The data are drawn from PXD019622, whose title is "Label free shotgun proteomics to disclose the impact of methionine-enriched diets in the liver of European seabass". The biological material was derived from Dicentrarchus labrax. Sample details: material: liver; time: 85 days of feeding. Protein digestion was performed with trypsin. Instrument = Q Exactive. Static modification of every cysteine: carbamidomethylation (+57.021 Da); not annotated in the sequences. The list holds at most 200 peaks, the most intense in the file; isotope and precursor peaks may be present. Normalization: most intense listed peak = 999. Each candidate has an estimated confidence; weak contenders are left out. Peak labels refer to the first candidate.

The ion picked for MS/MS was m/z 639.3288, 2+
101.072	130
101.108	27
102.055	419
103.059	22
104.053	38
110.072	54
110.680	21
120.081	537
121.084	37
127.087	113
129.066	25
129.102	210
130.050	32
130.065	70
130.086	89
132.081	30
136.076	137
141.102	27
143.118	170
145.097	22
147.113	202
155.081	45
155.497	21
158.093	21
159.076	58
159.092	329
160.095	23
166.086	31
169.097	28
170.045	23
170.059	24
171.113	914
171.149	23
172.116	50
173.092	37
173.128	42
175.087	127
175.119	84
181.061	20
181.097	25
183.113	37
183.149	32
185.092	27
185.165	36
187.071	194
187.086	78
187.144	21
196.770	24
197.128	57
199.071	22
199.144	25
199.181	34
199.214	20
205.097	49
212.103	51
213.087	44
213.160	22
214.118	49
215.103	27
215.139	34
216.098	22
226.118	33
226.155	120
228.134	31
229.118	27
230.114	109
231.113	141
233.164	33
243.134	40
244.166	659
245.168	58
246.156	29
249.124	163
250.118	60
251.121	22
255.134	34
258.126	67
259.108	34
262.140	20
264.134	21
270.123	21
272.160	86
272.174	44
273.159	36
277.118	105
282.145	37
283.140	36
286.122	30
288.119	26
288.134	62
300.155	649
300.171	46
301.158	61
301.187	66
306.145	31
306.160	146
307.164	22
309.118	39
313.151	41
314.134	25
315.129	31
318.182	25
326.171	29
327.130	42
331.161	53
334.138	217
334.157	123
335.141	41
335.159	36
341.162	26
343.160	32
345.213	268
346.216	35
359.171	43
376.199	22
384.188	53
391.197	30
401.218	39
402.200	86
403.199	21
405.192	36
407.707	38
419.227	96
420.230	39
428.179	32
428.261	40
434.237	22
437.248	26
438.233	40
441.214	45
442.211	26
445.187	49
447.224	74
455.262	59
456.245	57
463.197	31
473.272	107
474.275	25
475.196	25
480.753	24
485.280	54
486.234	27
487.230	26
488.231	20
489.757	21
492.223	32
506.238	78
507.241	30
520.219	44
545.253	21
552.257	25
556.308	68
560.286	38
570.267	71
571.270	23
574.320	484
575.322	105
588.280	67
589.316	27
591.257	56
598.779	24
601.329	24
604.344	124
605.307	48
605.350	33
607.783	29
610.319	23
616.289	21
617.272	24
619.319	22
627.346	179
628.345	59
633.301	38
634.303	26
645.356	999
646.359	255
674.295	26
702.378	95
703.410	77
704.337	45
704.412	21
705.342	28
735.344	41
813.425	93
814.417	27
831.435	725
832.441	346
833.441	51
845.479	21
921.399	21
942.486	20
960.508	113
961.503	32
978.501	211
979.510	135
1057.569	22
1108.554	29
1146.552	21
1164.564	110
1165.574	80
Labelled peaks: y1 +K at 147.11, y2 +P at 244.17, y3 +T at 345.21, y4 +Q at 473.27, y5 +T at 574.32, y6 +A at 645.36, y7 +W at 831.44, y8 +F at 978.50, y8(2+) at 489.76, y10 +GE at 1164.56, b2 +LG at 171.11, b3 +E at 300.16, b4 +F at 447.22, b5 +W at 633.30, b6 +A at 704.34, y1-H2O at 129.10, y1-NH3 at 130.09, y2-H2O at 226.16, y4-H2O at 455.26, y4-NH3 at 456.25, y5-H2O at 556.31, y6-H2O at 627.35, y7-H2O at 813.43, y7-NH3(2+) at 407.71, y8-H2O(2+) at 480.75, y10-H2O at 1146.55, b3-H2O at 282.15, a2 at 143.12, a3 at 272.16, a4 at 419.23, a5 at 605.31, AT-CO internal at 145.10, AT-H2O internal at 155.08, GE-CO internal at 159.08, AT internal at 173.09, GE internal at 187.07, TQ-H2O internal at 212.10, TQ internal at 230.11, EF-CO internal at 249.12, WA internal at 258.13, EF-H2O internal at 259.11, EF internal at 277.12, FW-CO internal at 306.16, TQT-H2O internal at 313.15, TQT internal at 331.16, GEF internal at 334.14, FW internal at 334.16, WAT-H2O internal at 341.16, WAT internal at 359.17, ATQT internal at 402.20, FWA internal at 405.19, EFW-H2O internal at 445.19, EFW internal at 463.20, WATQ internal at 487.23, FWAT internal at 506.24, GEFW internal at 520.22, immonium Q at 101.07, immonium K at 101.11, immonium E at 102.06, immonium F at 120.08, immonium W at 159.09, immonium E 13C at 103.06, immonium F 13C at 121.08, immonium W 13C at 160.10, b2 13C at 172.12, y2 13C at 245.17, b3 13C at 301.16, FW-CO internal 13C at 307.16, GEF internal 13C at 335.14, FW internal 13C at 335.16, y3 13C at 346.22, a4 13C at 420.23, y4 13C at 474.28, FWAT internal 13C at 507.24, y5 13C at 575.32, y6-H2O 13C at 628.35, b5 13C at 634.30, y6 13C at 646.36, b6 13C at 705.34, y7 13C at 832.44, y7 13C2 at 833.44, y8 13C at 979.51, y10 13C at 1165.57
Ranked matches: {"LGEFWATQTPK": "99%"}
Elemental formula: C60H88N14O17; Precursor error: -1.7 ppm; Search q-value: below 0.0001; Species: Dicentrarchus labrax; Measured neutral mass: 1276.643 Da; Order taken from the database: none